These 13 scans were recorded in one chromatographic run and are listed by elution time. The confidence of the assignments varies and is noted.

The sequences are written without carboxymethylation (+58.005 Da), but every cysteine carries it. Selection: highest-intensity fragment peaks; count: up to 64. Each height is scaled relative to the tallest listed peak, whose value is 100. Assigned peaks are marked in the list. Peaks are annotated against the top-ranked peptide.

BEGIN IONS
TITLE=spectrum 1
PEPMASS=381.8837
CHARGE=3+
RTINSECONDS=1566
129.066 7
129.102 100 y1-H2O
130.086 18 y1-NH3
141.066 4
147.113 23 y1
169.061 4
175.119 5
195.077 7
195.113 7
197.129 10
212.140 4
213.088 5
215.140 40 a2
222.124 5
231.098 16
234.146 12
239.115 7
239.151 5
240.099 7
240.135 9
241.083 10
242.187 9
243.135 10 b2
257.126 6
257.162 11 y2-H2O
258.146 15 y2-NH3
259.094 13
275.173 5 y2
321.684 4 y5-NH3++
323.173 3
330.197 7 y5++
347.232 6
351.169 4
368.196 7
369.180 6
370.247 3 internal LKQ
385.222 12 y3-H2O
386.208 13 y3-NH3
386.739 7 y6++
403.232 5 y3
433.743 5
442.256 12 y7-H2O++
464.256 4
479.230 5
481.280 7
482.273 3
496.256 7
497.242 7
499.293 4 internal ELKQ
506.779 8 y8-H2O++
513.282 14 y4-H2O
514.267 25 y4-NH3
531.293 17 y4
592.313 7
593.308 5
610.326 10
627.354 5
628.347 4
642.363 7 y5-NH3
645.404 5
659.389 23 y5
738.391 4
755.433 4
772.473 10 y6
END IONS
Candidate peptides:
1. LEELKQQQK: confident
Precursor mass error: -0.2 ppm; Bonds covered: 7 of 8; Source protein: Guanine nucleotide-binding protein-like 3 (GNL3, Q9BVP2); Residues: 71-79; Order not shown by the fragments: L1-E2

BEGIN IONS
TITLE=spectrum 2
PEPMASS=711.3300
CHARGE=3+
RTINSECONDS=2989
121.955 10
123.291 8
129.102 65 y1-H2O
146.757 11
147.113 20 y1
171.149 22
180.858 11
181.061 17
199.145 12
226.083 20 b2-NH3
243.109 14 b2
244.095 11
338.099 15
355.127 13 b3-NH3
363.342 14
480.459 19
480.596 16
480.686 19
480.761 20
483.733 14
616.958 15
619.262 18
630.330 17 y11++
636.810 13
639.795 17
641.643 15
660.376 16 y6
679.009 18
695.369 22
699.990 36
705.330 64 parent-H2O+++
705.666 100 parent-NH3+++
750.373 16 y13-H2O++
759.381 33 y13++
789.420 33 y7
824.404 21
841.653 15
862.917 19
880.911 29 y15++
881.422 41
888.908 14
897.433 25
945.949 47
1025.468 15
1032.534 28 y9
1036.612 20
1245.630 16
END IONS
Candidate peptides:
1. QNENEEENLDKEQTGNLK: fairly confident
Precursor mass error: +0.8 ppm; Bonds covered: 8 of 17; Source protein: ATP-dependent RNA helicase DDX24 (DDX24, Q9GZR7); Residues: 353-370; Order not shown by the fragments: Q1-N2, N4-E5, N8-L9, D10-K11, Q13-L17

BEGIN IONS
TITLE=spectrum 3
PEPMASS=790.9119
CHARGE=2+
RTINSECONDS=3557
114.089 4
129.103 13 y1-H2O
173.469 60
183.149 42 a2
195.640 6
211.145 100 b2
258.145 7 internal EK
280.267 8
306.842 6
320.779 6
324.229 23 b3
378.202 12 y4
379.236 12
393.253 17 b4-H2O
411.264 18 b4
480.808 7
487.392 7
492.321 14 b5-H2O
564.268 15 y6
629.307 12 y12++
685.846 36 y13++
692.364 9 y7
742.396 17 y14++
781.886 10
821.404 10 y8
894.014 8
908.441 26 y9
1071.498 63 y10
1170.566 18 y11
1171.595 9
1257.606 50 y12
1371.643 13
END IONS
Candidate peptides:
1. PLISVYSEKGESSGK: fairly confident
Precursor mass error: -0.1 ppm; Bonds covered: 10 of 14; Order not shown by the fragments: G10-E11, S12-K15

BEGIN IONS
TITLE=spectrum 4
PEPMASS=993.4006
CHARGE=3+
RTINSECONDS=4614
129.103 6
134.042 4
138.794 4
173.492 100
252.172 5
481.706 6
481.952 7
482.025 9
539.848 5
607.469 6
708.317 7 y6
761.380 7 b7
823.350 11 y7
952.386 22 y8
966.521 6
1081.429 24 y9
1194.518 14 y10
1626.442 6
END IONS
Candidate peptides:
1. SYDKPAVDDDDEGM(ox)ETLEEDTEESSR: tentative

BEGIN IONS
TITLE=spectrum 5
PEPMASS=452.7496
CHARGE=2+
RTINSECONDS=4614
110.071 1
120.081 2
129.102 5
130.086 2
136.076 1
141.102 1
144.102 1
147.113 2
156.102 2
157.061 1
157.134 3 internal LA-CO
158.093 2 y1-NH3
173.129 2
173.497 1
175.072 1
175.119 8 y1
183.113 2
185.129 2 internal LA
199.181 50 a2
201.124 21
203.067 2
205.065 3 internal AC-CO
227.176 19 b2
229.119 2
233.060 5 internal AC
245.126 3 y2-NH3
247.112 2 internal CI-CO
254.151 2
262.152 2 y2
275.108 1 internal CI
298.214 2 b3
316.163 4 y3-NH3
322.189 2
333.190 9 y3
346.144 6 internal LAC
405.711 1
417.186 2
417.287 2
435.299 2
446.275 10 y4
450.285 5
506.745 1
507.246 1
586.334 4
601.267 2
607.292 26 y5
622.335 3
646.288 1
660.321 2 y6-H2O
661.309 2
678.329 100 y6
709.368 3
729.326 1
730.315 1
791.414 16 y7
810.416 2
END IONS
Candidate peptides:
1. LLACIASR: fairly confident
Precursor mass error: -0.2 ppm; Bonds covered: 7 of 7; Order not shown by the fragments: none

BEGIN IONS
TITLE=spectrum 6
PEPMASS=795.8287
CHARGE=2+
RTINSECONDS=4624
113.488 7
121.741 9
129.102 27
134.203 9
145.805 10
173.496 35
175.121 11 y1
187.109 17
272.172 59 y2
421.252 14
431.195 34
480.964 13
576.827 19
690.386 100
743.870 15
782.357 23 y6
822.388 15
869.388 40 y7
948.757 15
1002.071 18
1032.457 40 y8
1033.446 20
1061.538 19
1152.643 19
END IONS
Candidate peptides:
1. DNGNGTYSCSYVPR: fairly confident
Precursor mass error: +0.8 ppm; Bonds covered: 5 of 13; Source protein: Filamin-A (FLNA, P21333); Residues: 725-738; Order not shown by the fragments: D1-T6, C9-V12

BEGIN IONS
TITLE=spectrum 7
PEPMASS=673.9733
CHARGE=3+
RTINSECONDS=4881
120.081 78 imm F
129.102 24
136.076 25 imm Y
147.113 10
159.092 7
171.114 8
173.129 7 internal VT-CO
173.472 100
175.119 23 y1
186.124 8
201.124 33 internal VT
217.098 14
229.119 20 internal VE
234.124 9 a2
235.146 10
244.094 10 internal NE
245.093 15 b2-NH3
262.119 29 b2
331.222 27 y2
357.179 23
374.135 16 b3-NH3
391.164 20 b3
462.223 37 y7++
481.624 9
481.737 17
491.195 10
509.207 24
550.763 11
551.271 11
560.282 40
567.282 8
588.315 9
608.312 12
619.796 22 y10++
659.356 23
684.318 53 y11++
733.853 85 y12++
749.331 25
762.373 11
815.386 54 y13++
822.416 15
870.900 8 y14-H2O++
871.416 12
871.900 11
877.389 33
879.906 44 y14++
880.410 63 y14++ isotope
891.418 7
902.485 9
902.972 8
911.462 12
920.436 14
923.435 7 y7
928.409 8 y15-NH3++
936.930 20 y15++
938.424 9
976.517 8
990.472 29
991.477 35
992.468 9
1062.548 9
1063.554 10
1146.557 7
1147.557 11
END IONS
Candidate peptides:
1. FNEYVEVTDAQDYDRR: confident
Precursor mass error: +0.5 ppm; Bonds covered: 9 of 15; Source protein: Phosphatase and actin regulator 4 (PHACTR4, Q8IZ21); Residues: 644-659; Order not shown by the fragments: V7-D9, A10-D14

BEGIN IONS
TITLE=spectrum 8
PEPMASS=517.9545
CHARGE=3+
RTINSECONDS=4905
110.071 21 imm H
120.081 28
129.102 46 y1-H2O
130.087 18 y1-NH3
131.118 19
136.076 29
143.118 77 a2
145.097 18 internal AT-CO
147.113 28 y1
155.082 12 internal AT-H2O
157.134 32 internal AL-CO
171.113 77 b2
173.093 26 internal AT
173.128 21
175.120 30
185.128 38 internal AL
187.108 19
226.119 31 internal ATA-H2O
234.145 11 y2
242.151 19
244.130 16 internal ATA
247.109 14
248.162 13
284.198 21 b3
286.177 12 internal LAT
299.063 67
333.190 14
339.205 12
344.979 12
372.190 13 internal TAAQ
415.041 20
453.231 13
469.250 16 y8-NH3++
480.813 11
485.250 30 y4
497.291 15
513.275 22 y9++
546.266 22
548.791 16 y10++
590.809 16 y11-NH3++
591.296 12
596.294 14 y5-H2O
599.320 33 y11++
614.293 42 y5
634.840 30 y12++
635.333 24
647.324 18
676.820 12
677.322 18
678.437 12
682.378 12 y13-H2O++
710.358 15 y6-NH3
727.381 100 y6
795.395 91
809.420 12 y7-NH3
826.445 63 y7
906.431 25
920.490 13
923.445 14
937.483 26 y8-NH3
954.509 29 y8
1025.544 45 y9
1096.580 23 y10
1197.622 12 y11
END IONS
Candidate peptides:
1. VALATAAQVLENHSK: confident
Precursor mass error: +0.0 ppm; Bonds covered: 12 of 14; Source protein: TBC1 domain family member 22B (TBC1D22B, Q9NU19); Residues: 92-106; Order not shown by the fragments: V1-A2, N12-H13

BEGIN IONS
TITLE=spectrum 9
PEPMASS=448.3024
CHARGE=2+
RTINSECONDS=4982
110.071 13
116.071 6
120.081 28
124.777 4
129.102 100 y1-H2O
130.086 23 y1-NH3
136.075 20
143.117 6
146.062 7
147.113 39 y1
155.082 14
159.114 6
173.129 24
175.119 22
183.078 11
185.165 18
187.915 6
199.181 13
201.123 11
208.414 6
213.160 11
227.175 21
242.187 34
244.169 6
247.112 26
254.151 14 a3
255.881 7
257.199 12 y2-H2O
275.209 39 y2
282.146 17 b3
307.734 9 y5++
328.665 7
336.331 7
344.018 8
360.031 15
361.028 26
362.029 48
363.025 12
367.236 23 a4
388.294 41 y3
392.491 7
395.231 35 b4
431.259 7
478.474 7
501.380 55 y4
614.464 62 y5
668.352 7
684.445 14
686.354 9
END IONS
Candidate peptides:
1. (pyro)-QIGLLLKK: confident
Precursor mass error: +0.0 ppm; Bonds covered: 5 of 7; Source protein: Protocadherin alpha-6 (PCDHA6, Q9UN73); Residues: 191-198; Order not shown by the fragments: Q1-G3

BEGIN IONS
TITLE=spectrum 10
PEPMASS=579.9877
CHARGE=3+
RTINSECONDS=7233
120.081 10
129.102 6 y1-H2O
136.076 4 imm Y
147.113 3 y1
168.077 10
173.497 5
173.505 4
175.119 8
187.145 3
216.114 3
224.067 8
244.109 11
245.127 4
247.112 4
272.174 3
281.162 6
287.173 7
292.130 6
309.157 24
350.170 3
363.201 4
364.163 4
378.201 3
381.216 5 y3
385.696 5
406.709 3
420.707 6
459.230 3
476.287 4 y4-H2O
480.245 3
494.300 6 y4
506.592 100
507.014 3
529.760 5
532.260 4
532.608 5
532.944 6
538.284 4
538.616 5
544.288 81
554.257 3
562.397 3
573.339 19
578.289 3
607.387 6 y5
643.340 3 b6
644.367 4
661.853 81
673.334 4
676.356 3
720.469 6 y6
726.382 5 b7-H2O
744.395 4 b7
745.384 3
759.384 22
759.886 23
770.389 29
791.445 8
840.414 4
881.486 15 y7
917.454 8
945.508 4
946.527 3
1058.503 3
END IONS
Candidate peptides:
1. GKQSLETICLLLAYK: fairly confident
Precursor mass error: +1.7 ppm; Bonds covered: 8 of 14; Order not shown by the fragments: G1-E6, A13-Y14

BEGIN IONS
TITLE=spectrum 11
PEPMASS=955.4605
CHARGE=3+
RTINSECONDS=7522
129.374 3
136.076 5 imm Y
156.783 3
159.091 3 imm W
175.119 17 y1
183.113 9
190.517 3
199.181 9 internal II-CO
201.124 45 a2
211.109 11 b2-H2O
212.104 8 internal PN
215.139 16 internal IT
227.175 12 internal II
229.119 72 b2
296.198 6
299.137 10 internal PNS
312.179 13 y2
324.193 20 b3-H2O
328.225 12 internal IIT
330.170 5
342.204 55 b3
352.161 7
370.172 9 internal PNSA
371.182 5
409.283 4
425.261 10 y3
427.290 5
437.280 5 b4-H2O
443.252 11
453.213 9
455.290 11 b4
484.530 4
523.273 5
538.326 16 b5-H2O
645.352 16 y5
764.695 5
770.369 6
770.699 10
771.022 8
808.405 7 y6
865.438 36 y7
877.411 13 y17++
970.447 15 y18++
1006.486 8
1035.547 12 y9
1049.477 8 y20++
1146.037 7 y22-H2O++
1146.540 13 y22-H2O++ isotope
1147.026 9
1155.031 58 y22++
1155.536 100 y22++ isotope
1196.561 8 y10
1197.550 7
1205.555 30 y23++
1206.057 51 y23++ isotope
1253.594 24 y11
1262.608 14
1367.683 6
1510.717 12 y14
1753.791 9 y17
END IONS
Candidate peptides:
1. EVIITPNSAWGGEGSLGCGIGYGYLHR: confident
Precursor mass error: -0.1 ppm; Bonds covered: 17 of 26; Source protein: Golgi reassembly-stacking protein 2 (GORASP2, Q9H8Y8); Residues: 175-201; Order not shown by the fragments: E1-V2, P6-N7, S8-A9, G11-E13, G14-L16, G19-I20, G23-Y24

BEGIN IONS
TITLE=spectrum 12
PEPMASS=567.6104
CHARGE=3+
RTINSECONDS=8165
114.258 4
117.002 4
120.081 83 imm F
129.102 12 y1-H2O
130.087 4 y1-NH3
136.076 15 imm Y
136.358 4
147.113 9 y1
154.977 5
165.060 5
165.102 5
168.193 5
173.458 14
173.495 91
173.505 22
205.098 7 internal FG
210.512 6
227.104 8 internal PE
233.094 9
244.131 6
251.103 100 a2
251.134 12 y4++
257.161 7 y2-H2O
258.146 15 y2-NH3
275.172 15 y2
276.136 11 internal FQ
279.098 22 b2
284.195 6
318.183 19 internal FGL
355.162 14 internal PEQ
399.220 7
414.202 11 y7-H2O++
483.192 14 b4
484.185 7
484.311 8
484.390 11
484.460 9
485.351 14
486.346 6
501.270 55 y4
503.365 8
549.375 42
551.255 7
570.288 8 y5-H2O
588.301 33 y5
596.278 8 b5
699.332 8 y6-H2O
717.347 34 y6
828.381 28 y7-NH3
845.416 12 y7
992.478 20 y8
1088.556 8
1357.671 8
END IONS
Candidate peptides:
1. DYFGLLFQESPEQK: confident
Precursor mass error: +0.0 ppm; Bonds covered: 10 of 13; Source protein: Band 4.1-like protein 2 (EPB41L2, O43491); Residues: 257-270; Order not shown by the fragments: D1-Y2, F3-G4, P11-E12

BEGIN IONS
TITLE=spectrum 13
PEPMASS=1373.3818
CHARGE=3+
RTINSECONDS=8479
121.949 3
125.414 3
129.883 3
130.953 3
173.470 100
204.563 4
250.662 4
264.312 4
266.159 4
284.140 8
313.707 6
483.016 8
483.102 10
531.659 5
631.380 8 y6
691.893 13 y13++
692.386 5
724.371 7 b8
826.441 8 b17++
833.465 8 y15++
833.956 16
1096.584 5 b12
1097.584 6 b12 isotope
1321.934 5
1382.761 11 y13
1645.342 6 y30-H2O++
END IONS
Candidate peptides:
1. KGAGNPQASTLALQSNITQCLLGQPWPLNEAQVQASVVK: tentative

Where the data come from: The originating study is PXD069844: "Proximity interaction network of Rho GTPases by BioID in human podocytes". Taxonomy: Homo sapiens. Sample conditions: material: immortalized podocytes, streptavidin pulldown; treatment: BioID bait Cdc42; genotype: wild type. Proteins were proteolysed with trypsin. These spectra were measured on Orbitrap Fusion.